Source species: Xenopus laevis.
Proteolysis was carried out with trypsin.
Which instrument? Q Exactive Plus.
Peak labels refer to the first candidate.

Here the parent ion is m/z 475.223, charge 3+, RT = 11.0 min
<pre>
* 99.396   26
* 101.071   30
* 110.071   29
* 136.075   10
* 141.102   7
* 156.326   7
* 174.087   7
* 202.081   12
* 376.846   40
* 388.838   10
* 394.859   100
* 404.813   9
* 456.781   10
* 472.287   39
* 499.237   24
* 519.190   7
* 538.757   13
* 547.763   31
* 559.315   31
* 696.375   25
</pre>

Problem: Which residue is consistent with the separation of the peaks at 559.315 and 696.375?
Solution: The separation is 137.060, consistent with histidine (H) at residue mass 137.059.

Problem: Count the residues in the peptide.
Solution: Residue count: 13.

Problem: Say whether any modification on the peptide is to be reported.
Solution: Negative.

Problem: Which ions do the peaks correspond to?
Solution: 472.287 y4 | 559.315 y5 | 696.375 y6 | 499.237 y9++ | 547.763 y10++ | 202.081 b2 | 538.757 y10-H2O++ | 174.087 a2 | 101.071 imm(Q) | 110.071 imm(H)

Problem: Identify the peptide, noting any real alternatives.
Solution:
#1 NSQPADDHSPISR, 99%

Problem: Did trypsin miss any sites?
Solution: No missed cleavages.

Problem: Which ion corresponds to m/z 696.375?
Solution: The ion y6 gives the peak at m/z 696.375; it corresponds to the last 6 residues (HSPISR), charge 1+.